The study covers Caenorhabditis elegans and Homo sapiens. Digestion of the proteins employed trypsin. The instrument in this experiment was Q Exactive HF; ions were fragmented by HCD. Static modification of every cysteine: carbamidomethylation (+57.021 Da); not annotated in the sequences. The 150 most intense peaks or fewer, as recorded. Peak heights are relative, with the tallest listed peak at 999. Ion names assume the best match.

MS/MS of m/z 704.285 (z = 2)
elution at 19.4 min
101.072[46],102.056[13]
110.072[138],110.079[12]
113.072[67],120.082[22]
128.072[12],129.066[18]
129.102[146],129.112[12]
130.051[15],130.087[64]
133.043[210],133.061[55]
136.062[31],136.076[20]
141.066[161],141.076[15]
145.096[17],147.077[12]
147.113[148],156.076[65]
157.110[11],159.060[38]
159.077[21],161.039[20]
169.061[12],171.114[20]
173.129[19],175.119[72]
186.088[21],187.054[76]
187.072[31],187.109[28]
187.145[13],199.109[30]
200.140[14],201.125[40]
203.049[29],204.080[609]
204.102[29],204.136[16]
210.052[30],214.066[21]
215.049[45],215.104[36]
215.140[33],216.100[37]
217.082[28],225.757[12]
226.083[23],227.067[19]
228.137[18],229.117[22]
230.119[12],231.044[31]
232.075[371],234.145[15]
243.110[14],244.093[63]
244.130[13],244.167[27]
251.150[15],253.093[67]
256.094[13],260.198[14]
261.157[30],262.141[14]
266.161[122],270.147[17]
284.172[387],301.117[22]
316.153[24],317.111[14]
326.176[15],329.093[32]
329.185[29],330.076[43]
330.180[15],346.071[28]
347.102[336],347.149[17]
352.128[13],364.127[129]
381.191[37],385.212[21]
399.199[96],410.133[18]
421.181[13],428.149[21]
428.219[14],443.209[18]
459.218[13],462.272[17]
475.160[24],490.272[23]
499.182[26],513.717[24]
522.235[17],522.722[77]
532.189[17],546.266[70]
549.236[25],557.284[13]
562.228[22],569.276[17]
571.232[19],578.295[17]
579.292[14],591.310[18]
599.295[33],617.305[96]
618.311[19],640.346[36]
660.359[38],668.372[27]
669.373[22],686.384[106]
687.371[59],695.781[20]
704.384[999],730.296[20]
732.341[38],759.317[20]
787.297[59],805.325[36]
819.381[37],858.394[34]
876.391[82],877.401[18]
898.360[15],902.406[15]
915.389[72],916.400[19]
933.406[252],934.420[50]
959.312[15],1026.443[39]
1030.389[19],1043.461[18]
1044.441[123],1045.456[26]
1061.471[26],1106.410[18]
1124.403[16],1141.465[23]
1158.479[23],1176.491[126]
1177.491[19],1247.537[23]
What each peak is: 147.113 (y_1), 284.172 (y_2), 399.199 (y_3), 546.266 (y_4), 617.305 (y_5), 876.391 (y_8), 933.406 (y_9), 1061.471 (y_10), 1176.491 (y_11), 1247.537 (y_12), 232.075 (b_2), 347.102 (b_3), 475.160 (b_4), 1124.403 (b_11), 129.102 (y_1-H2O), 130.087 (y_1-NH3), 266.161 (y_2-H2O), 381.191 (y_3-H2O), 599.295 (y_5-H2O), 915.389 (y_9-H2O), 1043.461 (y_10-H2O), 1044.441 (y_10-NH3), 522.235 (y_10-H2O++), 522.722 (y_10-NH3++), 1158.479 (y_11-H2O), 214.066 (b_2-H2O), 329.093 (b_3-H2O), 133.043 (a_1), 204.080 (a_2), 159.077 (int AD-CO), 186.088 (int QG), 187.072 (int AD), 216.100 (int DQ-CO), 243.110 (int QGG), 244.093 (int DQ), 253.093 (int DH), 301.117 (int DQG), 317.111 (int GGSD), 101.072 (imm Q), 110.072 (imm H), 120.082 (imm F), 618.311 (y_5 iso1), 877.401 (y_8 iso1), 916.400 (y_9-H2O iso1), 1177.491 (y_11 iso1)
Rank 1: CADQGGSDAFDHK
Certainty: 99%
PTMs: only the fixed ones | Elemental formula: C56H82N18O23S | Calculated mass: 1406.5521 Da | Explained intensity: 52% | Bonds covered: 10 of 12 | Measured neutral mass: 1406.555 Da